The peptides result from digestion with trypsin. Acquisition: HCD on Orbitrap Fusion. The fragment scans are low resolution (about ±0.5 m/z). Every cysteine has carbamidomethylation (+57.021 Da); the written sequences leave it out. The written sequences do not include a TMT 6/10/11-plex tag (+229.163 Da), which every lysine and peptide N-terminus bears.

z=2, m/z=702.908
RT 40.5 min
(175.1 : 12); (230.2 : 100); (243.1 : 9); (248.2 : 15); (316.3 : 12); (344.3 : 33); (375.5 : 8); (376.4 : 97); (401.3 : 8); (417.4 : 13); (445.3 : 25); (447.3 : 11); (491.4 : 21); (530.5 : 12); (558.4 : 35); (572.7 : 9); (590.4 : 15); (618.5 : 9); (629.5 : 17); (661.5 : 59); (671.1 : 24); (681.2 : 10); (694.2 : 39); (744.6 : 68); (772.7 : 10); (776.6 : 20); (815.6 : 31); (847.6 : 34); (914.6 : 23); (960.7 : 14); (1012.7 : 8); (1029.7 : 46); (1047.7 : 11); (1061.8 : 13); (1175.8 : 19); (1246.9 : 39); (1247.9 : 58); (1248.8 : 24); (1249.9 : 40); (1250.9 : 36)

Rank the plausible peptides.
NTLADAVDK
Assignment confidence: 99%
Not ruled out: none in contention

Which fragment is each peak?
mz,ion
376.4,y1
744.6,b5
661.5,y4
1029.7,b8
694.2,p-H2O 2+
558.4,b3
847.6,y6
344.3,b1
815.6,b6
445.3,b2
914.6,b7
491.4,y2
776.6,y5
629.5,b4
590.4,y3
960.7,y7
1061.8,y8
417.4,a2
316.3,a1
530.5,a3
1012.7,b8-NH3

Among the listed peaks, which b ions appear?
b1, b2, b3, b4, b5, b6, b7 and b8.